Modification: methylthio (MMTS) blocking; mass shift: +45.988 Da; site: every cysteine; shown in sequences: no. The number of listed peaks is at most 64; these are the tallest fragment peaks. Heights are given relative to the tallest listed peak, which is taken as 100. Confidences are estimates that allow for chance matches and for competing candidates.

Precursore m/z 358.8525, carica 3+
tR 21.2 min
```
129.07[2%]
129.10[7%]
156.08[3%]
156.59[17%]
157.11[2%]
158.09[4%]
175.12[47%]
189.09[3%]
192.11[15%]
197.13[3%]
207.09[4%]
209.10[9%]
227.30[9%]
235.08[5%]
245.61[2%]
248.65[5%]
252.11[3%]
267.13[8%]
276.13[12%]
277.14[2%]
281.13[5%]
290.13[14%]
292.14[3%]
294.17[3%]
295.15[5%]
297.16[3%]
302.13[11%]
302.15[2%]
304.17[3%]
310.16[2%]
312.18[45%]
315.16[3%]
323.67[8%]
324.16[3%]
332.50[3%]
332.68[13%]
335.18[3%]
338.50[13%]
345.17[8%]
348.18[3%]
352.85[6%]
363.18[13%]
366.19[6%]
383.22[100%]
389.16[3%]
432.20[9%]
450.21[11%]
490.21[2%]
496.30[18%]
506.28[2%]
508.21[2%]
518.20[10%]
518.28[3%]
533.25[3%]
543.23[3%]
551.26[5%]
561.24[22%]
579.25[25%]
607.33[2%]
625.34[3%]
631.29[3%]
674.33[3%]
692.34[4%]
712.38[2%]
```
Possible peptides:
- HQPSALEHR (prob. 90%)
PTMs: none; Precursor error: -0.9 ppm; Share of listed intensity explained: 32%; Cleavages seen: 4 of 8; Source protein: Catalase (CAT, P00432); Residues: 414-422; Taxon: Bos taurus; Order not fixed by the main ion series: H1-P3, A5-E7
Peak annotations: 156.59 = y2²⁺, 157.11 = y1-H2O, 158.09 = y1-NH3, 175.12 = y1, 294.17 = y2-H2O, 295.15 = y2-NH3, 304.17 = y5-H2O²⁺, 312.18 = y2, 345.17 = b3-H2O, 348.18 = y6-NH3²⁺, 352.85 = parent-H2O³⁺, 363.18 = b3, 432.20 = b4-H2O, 450.21 = b4, 607.33 = y5-H2O, 625.34 = y5, 712.38 = y6

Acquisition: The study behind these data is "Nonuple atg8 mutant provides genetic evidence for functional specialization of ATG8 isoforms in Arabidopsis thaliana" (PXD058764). Sample origin: Arabidopsis thaliana. Recorded for this sample: strain: Col-0; material: seedlings, 7-day-old; extract: streptavidin pull-down of biotinylated proteins, on-bead trypsin digest. Protease used: trypsin. The spectra come from Orbitrap Exploris 480, and fragmentation was by HCD.